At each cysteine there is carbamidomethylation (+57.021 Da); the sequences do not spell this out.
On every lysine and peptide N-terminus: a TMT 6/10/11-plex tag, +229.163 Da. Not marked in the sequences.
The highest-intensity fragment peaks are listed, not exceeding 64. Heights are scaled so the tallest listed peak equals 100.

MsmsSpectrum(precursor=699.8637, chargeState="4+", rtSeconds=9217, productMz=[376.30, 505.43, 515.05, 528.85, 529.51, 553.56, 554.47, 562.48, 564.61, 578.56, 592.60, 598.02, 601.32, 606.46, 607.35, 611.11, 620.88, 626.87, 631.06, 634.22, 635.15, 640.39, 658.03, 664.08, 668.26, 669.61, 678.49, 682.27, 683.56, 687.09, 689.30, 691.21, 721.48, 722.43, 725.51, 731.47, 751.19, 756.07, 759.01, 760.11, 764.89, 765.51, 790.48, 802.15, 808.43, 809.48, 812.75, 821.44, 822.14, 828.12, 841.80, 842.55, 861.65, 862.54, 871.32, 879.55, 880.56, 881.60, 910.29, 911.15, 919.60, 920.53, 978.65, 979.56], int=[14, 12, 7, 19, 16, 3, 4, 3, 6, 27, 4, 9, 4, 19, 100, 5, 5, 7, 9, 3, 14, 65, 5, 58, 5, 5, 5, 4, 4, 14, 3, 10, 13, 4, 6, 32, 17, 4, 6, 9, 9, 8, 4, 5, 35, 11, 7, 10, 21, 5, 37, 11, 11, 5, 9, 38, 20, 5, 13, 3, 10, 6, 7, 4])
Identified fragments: 376.30: y1 +K, 505.43: y2 +E, 606.46: y3 +T, 721.48: y4 +D, 808.43: y5 +S, 879.55: y6 +A, 978.65: y7 +V, 821.44: y12(2+), 871.32: y13(2+) +V, 919.60: b6, 528.85: b7(2+) +H, 578.56: b8(2+) +V, 635.15: b9(2+) +I, 678.49: b10(2+) +S, 760.11: b11(2+) +Y, 841.80: b12(2+) +Y, 910.29: b13(2+) +H, 607.35: b13(3+), 664.08: b15(3+) +VA, 731.47: b17(3+) +SD, 790.48: y5-H2O, 751.19: b11-H2O(2+), 764.89: y11(2+) or b18(3+), 722.43: y4 13C, 809.48: y5 13C, 880.56: y6 13C, 920.53: b6 13C, 979.56: y7 13C
Proposed peptide: TLSCLDHVISYYHVASDTEK
Reliability: 0.99
Error: +1.8 ppm; Cleavages seen: 14 of 19; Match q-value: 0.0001; From protein: Exocyst complex component 7 (EXOC7, Q9UPT5); Protein positions: 80-99; Taxon: Homo sapiens; Precursor neutral mass: 2795.426 Da; Order not shown by the fragments: T1-D6

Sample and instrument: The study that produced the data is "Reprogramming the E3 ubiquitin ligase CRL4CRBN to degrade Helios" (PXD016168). The sample under study is from Homo sapiens. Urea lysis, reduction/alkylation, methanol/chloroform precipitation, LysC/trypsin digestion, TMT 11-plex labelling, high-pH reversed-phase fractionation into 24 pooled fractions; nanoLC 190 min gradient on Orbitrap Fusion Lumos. Digestion: trypsin. Note that the data were acquired on Orbitrap Fusion Lumos with CID fragmentation. Expect fragment mass errors of up to 0.5 m/z.